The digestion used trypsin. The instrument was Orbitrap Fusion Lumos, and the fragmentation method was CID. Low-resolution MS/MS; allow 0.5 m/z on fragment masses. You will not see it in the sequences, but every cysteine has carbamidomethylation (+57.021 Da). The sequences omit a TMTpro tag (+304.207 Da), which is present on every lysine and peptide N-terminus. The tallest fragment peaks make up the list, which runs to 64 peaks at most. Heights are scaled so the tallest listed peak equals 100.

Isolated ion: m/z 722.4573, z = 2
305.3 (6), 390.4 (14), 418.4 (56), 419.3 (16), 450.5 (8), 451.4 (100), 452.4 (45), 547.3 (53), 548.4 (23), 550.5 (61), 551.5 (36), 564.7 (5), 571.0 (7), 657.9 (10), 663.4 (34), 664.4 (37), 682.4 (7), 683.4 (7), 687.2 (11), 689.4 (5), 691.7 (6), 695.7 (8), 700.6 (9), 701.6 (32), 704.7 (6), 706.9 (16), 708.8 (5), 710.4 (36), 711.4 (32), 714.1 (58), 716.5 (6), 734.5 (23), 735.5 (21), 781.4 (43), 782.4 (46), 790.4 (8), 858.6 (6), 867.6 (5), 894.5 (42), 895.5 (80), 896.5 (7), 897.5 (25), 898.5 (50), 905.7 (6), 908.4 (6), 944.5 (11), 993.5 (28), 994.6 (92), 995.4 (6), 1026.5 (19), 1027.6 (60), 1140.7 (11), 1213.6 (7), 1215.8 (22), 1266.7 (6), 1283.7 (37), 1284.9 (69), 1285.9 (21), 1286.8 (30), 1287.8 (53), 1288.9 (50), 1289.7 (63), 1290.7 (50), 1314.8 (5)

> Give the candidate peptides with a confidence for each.
LEYALVK, probability 0.99

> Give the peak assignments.
390.4 (a1) | 418.4 (b1) | 419.3 (b1 13C) | 451.4 (y1) | 547.3 (b2) | 548.4 (b2 13C) | 550.5 (y2) | 663.4 (y3) | 682.4 (a3) | 710.4 (b3) | 716.5 (y4-H2O) | 734.5 (y4) | 781.4 (b4) | 894.5 (b5) | 897.5 (y5) | 993.5 (b6) | 1026.5 (y6)

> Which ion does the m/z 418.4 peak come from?
m/z 418.4 is assigned as b1, that is, the first residue (L), charge 1+.

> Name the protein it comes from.
Methionine synthase (MTR, Q99707), residues 675 to 681.

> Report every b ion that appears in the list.
b1, b2, b3, b4, b5 and b6.

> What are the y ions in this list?
y1, y2, y3, y4, y5 and y6.